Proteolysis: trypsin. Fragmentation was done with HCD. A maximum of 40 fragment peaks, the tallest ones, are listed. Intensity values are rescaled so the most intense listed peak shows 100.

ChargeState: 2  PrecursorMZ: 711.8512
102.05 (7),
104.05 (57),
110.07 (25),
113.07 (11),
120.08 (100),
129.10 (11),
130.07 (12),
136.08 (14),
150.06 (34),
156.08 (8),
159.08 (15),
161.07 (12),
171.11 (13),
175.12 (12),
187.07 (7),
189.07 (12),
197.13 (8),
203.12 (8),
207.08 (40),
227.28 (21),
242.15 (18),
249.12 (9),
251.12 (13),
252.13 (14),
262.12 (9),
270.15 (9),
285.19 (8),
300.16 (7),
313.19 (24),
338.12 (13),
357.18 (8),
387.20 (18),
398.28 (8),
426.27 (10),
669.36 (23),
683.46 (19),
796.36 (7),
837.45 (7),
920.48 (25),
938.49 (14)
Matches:
1. LGAALGADPATFMGM	good, 90%
Mods: none
Calculated monoisotopic mass: 1421.6683 Da
Precursor mass error: +13.7 ppm
Explained intensity: 68%
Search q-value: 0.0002
Termini: one end was not made by the enzyme
Ions assigned: 150.06 y1 +M, 207.08 y2 +G, 338.12 y3 +M, 171.11 b2 +LG, 242.15 b3 +A, 313.19 b4 +A, 426.27 b5 +L, 669.36 b8 +GAD, 837.45 b10 +PA, 938.49 b11 +T, 189.07 y2-18, 920.48 b11-18, 285.19 a4, 398.28 a5, 159.08 int. AD-28, 187.07 int. AD, 249.12 int. TF, 252.13 int. PAT-18, 270.15 int. PAT, 357.18 int. LGAD, 104.05 M immonium, 120.08 F immonium